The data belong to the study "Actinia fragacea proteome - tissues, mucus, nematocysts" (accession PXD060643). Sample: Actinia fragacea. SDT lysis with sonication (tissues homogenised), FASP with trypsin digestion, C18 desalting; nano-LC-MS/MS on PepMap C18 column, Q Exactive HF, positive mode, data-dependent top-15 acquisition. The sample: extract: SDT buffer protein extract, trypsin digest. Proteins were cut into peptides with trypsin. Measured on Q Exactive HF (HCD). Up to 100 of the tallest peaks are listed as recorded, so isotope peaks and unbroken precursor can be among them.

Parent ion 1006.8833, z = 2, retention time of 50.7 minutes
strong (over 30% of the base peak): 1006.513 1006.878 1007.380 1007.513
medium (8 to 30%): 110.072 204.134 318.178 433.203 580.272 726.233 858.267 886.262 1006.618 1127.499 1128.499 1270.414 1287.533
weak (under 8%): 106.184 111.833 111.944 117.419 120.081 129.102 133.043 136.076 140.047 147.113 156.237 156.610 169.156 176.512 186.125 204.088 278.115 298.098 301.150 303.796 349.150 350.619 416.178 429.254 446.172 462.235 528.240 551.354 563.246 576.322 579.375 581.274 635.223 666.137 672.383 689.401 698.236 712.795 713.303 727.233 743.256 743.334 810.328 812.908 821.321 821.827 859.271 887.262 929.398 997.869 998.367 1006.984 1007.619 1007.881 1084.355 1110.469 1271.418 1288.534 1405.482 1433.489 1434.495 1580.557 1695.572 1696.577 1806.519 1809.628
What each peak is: none made
Proposed sequence: no peptide assigned
Measured neutral mass: 2011.752 Da